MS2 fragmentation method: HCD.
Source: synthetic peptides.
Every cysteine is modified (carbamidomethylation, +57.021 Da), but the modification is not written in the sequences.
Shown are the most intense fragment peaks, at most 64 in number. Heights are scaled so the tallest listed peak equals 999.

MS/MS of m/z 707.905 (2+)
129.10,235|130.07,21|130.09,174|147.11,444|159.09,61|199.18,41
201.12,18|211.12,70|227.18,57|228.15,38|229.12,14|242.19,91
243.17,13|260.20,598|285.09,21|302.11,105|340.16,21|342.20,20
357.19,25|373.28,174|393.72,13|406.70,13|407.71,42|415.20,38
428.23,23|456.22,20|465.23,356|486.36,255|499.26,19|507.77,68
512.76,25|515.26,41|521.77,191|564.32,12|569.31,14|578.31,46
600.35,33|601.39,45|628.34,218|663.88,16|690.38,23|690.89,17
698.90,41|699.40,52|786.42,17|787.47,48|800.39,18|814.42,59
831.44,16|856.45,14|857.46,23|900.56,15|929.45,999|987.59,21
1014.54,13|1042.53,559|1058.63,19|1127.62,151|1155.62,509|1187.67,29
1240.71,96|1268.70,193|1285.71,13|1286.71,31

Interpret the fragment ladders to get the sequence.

The 2+ precursor ion, m/z 707.905, has neutral mass 1413.795 Da.

The y series is read from the C-terminus and starts from water plus a proton (19.018):
y1 147.11: +128.09 = K
y2 260.20: +113.09 = L/I
y3 373.28: +113.08 = L/I
y4 486.36: +113.08 = L/I
y5 601.39: +115.03 = D
y6 787.47: +186.08 = W
y7 900.56: +113.09 = L/I
y8 987.59: +87.03 = S
y9 1058.63: +71.04 = A
y10 1187.67: +129.04 = E
Gap between the last y ion and the whole peptide (MH+): 227.13 = possibly A + R, or L/I + N, or Q + V

b series from the N-terminal end, starting value H+ (1.007):
b2 228.15: +227.14 = possibly A + R, or L/I + N, or Q + V
b3 357.19: +129.04 = E
b4 428.23: +71.04 = A
b5 515.26: +87.03 = S
b6 628.34: +113.08 = L/I
b7 814.42: +186.08 = W
b8 929.45: +115.03 = D
b9 1042.53: +113.08 = L/I
b10 1155.62: +113.09 = L/I
b11 1268.70: +113.08 = L/I
Delta mass, final b ion to full peptide (MH+ minus water): 128.09 = K

From these steps alone: (227.14 Da)EASLWDLLLK. L is written for L/I.

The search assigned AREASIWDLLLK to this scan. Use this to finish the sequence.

227.14 Da is AR, whose residues add up to 227.138.
The peptide's calculated mass is 1413.798 Da.

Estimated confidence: 0.99
Interpreted peaks: 147.11 y1, 260.20 y2, 373.28 y3, 486.36 y4, 601.39 y5, 787.47 y6, 900.56 y7, 987.59 y8, 1058.63 y9, 1187.67 y10, 228.15 b2, 357.19 b3, 428.23 b4, 515.26 b5, 628.34 b6, 814.42 b7, 407.71 b7++, 929.45 b8, 465.23 b8++, 1042.53 b9, 521.77 b9++, 1155.62 b10, 578.31 b10++, 1268.70 b11, 129.10 y1-H2O, 130.09 y1-NH3, 242.19 y2-H2O, 663.88 y11-NH3++, 211.12 b2-NH3, 340.16 b3-NH3, 456.22 b8-H2O++, 512.76 b9-H2O++, 569.31 b10-H2O++, 600.35 a6, 786.42 a7, 1014.54 a9, 1127.62 a10, 1240.71 a11, 698.90 prec-H2O++, 199.18 LL-CO internal, 201.12 SI internal, 227.18 LL internal, 229.12 DL internal, 302.11 WD internal, 342.20 DLL internal, 415.20 IWD internal, 159.09 imm(W), 699.40 prec-H2O++ M+1